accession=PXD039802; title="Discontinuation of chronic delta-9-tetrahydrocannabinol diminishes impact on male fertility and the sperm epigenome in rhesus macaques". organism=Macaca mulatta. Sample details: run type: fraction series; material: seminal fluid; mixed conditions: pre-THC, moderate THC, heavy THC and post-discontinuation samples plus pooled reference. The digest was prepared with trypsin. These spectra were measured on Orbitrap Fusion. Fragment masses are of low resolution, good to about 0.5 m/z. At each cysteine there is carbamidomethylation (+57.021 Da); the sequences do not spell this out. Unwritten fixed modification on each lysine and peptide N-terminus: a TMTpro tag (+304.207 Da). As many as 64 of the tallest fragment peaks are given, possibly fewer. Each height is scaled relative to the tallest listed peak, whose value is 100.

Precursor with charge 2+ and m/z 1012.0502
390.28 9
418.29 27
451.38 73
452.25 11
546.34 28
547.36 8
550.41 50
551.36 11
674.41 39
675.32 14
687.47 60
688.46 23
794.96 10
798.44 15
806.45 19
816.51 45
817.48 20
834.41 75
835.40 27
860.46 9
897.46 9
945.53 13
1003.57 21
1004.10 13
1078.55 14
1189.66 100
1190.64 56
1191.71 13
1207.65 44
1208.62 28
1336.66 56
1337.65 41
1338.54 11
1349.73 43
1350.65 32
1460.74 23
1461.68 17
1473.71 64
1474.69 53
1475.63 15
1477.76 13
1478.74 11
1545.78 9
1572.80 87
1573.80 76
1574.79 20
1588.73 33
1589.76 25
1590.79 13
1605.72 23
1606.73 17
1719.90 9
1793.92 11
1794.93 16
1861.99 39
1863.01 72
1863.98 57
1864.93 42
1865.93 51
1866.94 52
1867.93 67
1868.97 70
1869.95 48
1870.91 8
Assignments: y1 451.38, y2 550.41, y3 687.47, y4 816.51, y5 945.53, y7 1189.66, y8 1349.73, y9 1477.76, y10 1605.72, b1 418.29, b2 546.34, b3 674.41, b4 834.41, b6 1078.55, b7 1207.65, b8 1336.66, b9 1473.71, b10 1572.80, y4-H2O 798.44, y9-NH3 1460.74, a1 390.28, a4 806.45, y1 isotope 452.25, b2 isotope 547.36, y2 isotope 551.36, b3 isotope 675.32, y3 isotope 688.46, b4 isotope 835.40, y7 isotope 1190.64, b7 isotope 1208.62, b8 isotope 1337.65, y8 isotope 1350.65, y9-NH3 isotope 1461.68, b9 isotope 1474.69, y9 isotope 1478.74, b10 isotope 1573.80, y10 isotope 1606.73
Proposed peptides:
1. LQQCPFEEHVK (99%)
PTMs: only the fixed ones
Theoretical neutral mass: 2022.0854 Da
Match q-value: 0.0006
Residues the ladder does not order: P5-F6